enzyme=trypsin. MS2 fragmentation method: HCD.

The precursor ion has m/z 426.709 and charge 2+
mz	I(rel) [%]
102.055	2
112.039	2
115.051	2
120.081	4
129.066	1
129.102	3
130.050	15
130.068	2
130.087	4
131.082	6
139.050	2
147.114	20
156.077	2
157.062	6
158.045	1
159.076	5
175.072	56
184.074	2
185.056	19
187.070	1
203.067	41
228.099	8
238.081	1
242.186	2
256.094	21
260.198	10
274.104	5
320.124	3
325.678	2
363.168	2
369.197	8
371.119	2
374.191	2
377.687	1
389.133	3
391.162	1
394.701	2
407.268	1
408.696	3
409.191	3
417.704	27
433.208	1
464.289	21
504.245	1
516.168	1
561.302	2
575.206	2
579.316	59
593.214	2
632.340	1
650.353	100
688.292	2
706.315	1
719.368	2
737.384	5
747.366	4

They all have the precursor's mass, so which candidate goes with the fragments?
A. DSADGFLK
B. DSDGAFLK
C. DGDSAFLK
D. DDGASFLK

Option A.

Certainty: 99%
Peak assignments: imm F at 120.081, y1-H2O at 129.102, y1-NH3 at 130.087, internal-SA-CO at 131.082, y1 at 147.114, internal-SA at 159.076, a2 at 175.072, b2-H2O at 185.056, b2 at 203.067, y2-H2O at 242.186, b3-H2O at 256.094, y2 at 260.198, b3 at 274.104, internal-DGF at 320.124, y6^2+ at 325.678, y7^2+ at 369.197, b4-H2O at 371.119, b4 at 389.133, internal-ADGF at 391.162, y3 at 407.268, precursor-H2O^2+ at 417.704, internal-DGFL at 433.208, y4 at 464.289, y5-H2O at 561.302, b6-H2O at 575.206, y5 at 579.316, y6-H2O at 632.340, y6 at 650.353, b7-H2O at 688.292, b7 at 706.315, y7-H2O at 719.368, y7 at 737.384